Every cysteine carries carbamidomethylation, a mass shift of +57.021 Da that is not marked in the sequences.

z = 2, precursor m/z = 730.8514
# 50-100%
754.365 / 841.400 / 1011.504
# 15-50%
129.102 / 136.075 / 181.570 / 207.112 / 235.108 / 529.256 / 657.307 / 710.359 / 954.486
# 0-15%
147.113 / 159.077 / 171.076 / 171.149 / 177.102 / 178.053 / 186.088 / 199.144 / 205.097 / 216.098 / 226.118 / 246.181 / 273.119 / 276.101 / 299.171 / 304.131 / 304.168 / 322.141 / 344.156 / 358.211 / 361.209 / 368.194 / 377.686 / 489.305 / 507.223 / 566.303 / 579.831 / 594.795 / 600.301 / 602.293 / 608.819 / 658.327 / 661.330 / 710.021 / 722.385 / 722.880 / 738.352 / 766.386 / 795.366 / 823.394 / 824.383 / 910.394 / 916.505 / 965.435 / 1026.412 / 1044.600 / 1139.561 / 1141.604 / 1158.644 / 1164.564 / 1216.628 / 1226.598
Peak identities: y2 +PC = 276.10; y4 +PR = 529.26; y5 +A = 600.30; y6 +G = 657.31; y7 +P = 754.37; y7^2+ = 377.69; y8 +S = 841.40; y9 +I = 954.49; y10 +G = 1011.50; y11 +Q = 1139.56; y12 +S = 1226.60; b2 +YA = 235.11; b3 +S = 322.14; b5 +QG = 507.22; y8-H2O = 823.39; y8-NH3 = 824.38; b3-H2O = 304.13; b6-H2O = 602.29; a2 = 207.11; int. AS = 159.08; int. QG = 186.09; int. SQ = 216.10; int. PGA = 226.12; int. SQG = 273.12; int. QGI = 299.17; int. ASQG = 344.16; immonium Y = 136.08
Candidate peptides:
- YASQGISPGAPRPC (prob. 0.99)
Modified residues: only the fixed ones; Elemental formula: C62H97N19O20S; Calculated monoisotopic mass: 1459.6878 Da; Precursor mass error: +0.3 ppm; Taxon: Homo sapiens; Observed mass: 1459.688 Da; Specificity: one end was not made by the enzyme

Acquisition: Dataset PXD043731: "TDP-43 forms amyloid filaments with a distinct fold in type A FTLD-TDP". Biological source: Homo sapiens. Proteins were cut into peptides with chymotrypsin. Mass spectrometer: Orbitrap Eclipse. Fragmentation method: HCD.